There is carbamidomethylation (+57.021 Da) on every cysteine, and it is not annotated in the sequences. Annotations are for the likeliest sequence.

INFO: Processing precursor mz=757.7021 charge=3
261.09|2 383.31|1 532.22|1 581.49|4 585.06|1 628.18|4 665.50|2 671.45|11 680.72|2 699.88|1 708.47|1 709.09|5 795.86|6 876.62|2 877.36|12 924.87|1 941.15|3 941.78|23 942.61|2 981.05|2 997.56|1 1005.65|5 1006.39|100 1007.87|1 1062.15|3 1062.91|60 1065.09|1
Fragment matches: b9^2 (581.49); b15^3 (628.18); b11-H2O^2 (671.45); b13^2 (795.86); b14^2 (877.36); b15^2 (941.78); b16^2 (1006.39); b17^2 (1062.91)
Interpretation: YFQRPITRVPTDDYEELE, 99%
Chemical formula: C102H151N25O34 | Calculated monoisotopic mass: 2270.0855 Da | Mass error: -0.5 ppm | Cleavages seen: 6 of 17 | Protein: ATP-dependent RNA helicase dbp5 (dbp5, Q09747) | Residues: 477-494 | Protein's organism: Schizosaccharomyces pombe

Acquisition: The analysed material came from Schizosaccharomyces pombe OY26. For digestion, Glu-C was used. Spectra were acquired by CID fragmentation; the instrument was LTQ Orbitrap Elite. Low-resolution MS/MS; allow 0.5 m/z on fragment masses.